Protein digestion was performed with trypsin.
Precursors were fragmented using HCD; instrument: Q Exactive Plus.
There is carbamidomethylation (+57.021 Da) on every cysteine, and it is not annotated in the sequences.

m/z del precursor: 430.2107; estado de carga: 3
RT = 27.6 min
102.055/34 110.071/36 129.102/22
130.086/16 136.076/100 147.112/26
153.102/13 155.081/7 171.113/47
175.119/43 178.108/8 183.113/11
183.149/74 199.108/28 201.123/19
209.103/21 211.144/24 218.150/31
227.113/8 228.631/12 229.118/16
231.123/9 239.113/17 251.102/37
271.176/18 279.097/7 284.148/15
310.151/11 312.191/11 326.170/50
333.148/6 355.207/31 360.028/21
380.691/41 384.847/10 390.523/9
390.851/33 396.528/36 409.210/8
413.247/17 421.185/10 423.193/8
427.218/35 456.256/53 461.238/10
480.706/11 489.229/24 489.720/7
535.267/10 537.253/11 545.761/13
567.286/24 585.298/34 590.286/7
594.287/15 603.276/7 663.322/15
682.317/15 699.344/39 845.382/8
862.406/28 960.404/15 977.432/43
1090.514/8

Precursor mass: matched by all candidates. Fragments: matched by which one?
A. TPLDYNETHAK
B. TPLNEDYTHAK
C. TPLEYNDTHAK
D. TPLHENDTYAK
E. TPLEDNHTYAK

TPLDYNETHAK, labeled A. Totals of matched b and y ions: 17 for A, 13 for B, 13 for C, 9 for D and 9 for E.

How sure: 0.99
Fragment annotation:
ion	m/z
immonium E	102.055
immonium H	110.071
y1-H2O	129.102
y1-NH3	130.086
immonium Y	136.076
y1	147.112
a2	171.113
y3++	178.108
internal PL-CO	183.149
b2	199.108
y2-NH3	201.123
internal HA	209.103
internal PL	211.144
y2	218.150
y4++	228.631
internal LD	229.118
internal TH	239.113
internal DY-CO	251.102
internal DY	279.097
y5-H2O++	284.148
internal THA	310.151
b3	312.191
internal PLD	326.170
y3	355.207
y10+++	396.528
b4-H2O	409.210
y7-NH3++	423.193
b4	427.218
y4	456.256
y8-NH3++	480.706
y9-NH3++	537.253
y9++	545.761
y5-H2O	567.286
y5	585.298
b5	590.286
y10++	594.287
internal PLDYN	603.276
y6-NH3	682.317
y6	699.344
y7-NH3	845.382
y7	862.406
y8-NH3	960.404
y8	977.432
y9	1090.514